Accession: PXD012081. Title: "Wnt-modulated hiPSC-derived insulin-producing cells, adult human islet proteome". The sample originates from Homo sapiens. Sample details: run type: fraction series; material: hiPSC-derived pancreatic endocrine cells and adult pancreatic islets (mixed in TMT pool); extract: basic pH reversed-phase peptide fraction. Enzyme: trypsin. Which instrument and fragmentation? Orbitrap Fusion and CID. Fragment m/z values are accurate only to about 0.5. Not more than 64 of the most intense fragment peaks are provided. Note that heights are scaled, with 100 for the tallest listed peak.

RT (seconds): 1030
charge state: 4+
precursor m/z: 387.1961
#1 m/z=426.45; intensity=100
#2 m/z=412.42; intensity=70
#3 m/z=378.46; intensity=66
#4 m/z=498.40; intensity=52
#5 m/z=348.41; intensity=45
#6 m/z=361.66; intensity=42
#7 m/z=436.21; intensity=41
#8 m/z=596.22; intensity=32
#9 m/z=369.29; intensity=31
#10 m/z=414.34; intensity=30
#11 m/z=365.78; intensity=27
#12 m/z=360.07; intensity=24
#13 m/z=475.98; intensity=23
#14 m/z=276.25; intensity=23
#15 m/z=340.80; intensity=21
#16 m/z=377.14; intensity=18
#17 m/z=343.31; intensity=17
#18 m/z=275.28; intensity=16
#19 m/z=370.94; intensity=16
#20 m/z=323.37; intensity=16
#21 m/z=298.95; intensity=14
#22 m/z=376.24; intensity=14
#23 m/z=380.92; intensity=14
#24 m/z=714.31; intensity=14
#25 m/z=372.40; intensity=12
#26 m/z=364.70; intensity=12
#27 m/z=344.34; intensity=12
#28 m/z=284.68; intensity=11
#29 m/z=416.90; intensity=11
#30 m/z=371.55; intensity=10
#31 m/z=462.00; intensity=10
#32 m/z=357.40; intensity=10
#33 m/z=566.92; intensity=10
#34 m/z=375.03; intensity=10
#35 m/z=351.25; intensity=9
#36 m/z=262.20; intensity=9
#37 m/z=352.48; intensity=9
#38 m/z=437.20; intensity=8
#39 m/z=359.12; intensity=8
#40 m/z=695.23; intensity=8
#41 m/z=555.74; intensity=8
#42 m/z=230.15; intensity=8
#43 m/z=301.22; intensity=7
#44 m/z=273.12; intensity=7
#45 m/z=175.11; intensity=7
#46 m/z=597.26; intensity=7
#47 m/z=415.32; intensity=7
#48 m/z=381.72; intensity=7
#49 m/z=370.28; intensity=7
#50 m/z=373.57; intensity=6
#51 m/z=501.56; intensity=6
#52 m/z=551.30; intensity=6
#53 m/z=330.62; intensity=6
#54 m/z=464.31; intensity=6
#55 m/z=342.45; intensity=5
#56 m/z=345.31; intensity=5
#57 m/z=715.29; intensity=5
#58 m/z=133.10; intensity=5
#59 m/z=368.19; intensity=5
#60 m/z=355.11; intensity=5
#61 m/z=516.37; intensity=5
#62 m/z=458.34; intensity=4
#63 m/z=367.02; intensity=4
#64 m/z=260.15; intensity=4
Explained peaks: b5(2+) = 426.45 | y8(3+) = 378.46 | y7(2+) = 498.40 | y5(2+) = 348.41 | y3 = 436.21 | y4 = 596.22 | b2 = 414.34 | b6(2+) = 475.98 | y2 or b3(2+) = 276.25 | b1 = 343.31 | b4 = 714.31 | y6(2+) = 416.90 | y8(2+) = 566.92 | y3 isotope = 437.20 | y5 = 695.23 | b7(2+) = 555.74 | y1 = 175.11 | y4 isotope = 597.26 | b2 isotope = 415.32 | b3 = 551.30 | b4 isotope = 715.29
Best match: [+229.1629]-LAHYHVC[+57.0215]C[+57.0215]TR (confidence 99%)
Mods: a TMT 6/10/11-plex tag on the N-terminus, carbamidomethylation on C7 and carbamidomethylation on C8 | Calculated mass: 1544.7543 Da | Mass error: +0.6 ppm | Explained intensity: 49% | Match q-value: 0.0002 | Protein's organism: Homo sapiens | Measured neutral mass: 1544.755 Da | Order not shown by the fragments: C8-T9